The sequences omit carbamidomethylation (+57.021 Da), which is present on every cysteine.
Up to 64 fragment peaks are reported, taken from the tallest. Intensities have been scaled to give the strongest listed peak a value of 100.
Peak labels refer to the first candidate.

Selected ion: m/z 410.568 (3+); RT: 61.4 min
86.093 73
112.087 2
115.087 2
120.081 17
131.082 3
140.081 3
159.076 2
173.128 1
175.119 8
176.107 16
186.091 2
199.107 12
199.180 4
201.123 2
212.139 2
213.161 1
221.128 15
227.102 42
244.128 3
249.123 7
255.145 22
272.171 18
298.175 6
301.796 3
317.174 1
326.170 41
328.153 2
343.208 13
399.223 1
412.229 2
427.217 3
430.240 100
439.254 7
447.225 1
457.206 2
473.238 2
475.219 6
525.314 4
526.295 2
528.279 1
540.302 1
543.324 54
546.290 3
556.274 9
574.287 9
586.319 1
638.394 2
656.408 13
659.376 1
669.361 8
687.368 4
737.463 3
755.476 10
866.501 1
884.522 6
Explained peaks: 112.087: R-NH3 immonium; 120.081: F immonium; 131.082: internal SA-CO; 159.076: internal SA; 173.128: internal LS-CO; 175.119: y1; 199.107: internal TP; 201.123: internal LS; 213.161: internal VL; 221.128: a2; 227.102: internal PE; 249.123: b2; 255.145: y2-NH3; 272.171: y2; 326.170: internal PEV; 343.208: y3; 412.229: y4-H2O; 427.217: internal TPEV; 430.240: y4; 439.254: internal PEVL; 447.225: a4; 457.206: b4-H2O; 475.219: b4; 525.314: y5-H2O; 526.295: y5-NH3; 543.324: y5; 546.290: a5; 556.274: b5-H2O; 574.287: b5; 638.394: y6-H2O; 656.408: y6; 659.376: a6; 669.361: b6-H2O; 687.368: b6; 737.463: y7-H2O; 755.476: y7; 866.501: y8-H2O; 884.522: y8
Peptide matches: {"FTPEVLLSAPR": "high"}
Mods: none | Elemental formula: C57H92N14O16 | Monoisotopic mass: 1228.6816 Da | Bonds covered: 9 of 10 | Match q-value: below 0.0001 | Protein's organism: Sordaria macrospora | Measured neutral mass: 1228.682 Da

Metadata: The biological source of the sample is Sordaria macrospora. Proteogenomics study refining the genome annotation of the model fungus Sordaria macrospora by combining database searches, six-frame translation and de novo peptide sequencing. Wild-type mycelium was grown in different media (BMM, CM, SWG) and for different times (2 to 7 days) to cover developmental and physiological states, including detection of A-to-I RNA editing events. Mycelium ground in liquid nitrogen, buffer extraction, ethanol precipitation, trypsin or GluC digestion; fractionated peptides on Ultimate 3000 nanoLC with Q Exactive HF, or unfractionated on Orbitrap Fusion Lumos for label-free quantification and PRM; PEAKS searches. Recorded for this sample: strain: R19027 (wild type); genotype: wild type; genome: PRJNA391581; material: mycelium; time: 7 days; medium: BMM liquid medium; method: trypsin digestion, pH 8. Digestion: trypsin.